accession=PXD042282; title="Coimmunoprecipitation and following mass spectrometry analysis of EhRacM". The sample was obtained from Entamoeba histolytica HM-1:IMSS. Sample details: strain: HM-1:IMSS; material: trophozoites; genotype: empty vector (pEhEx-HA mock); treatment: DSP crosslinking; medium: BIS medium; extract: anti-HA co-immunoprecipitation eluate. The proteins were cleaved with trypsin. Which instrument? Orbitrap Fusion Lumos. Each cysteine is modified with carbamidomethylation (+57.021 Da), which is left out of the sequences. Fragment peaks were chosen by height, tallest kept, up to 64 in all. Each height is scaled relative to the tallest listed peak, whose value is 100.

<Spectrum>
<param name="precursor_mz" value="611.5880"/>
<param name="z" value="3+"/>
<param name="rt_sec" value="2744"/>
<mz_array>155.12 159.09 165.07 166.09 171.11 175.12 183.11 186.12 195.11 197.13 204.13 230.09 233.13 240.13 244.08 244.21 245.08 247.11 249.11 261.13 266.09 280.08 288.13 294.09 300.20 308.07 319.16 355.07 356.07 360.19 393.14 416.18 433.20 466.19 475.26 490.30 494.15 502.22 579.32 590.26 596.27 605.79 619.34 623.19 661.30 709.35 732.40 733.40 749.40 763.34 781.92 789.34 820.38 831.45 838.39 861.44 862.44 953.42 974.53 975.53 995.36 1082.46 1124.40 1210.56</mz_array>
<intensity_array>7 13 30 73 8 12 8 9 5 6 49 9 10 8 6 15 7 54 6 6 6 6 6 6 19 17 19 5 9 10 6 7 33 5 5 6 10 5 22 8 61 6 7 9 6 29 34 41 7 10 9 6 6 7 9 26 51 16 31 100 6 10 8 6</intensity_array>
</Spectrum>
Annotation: 204.13: y2 +GK, 319.16: y3 +D, 433.20: y4 +N, 596.27: y5 +Y, 709.35: y6 +L, 838.39: y7 +E, 953.42: y8 +D, 1082.46: y9 +E, 1210.56: y10 +K, 605.79: y10^2, 763.34: y12^2 +WE, 308.07: b2 +M(+15.99)C, 494.15: b3 +W, 623.19: b4 +E, 995.36: b7 +KED, 1124.40: b8 +E, 186.12: y2-H2O, 416.18: y4-NH3, 820.38: y7-H2O, 661.30: y11-H2O^2, 244.08: b2-CH4SO, 280.08: a2, 590.26: parent-CH4SO^3, 393.14: int(YND), 502.22: int(EKED), 159.09: Imm-W
Peptide candidates: {"M(+15.99)CWEKEDELYNDGK": "99%"}
Mods: oxidation on M1
Molecular formula: C77H113N19O29S2
Calculated mass: 1831.7393 Da
Mass error: +1.6 ppm
Backbone bonds with an ion: 11 of 13
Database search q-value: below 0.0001
Measured neutral mass: 1831.742 Da
Apparently also in the isolation window: VM(+15.99)IEGSINSVR, charge 2, m/z 610.82; its peaks: 175.12: y1, 247.11: b2, 360.19: b3, 475.26: y4, 732.40: y7, 861.44: y8, 974.53: y9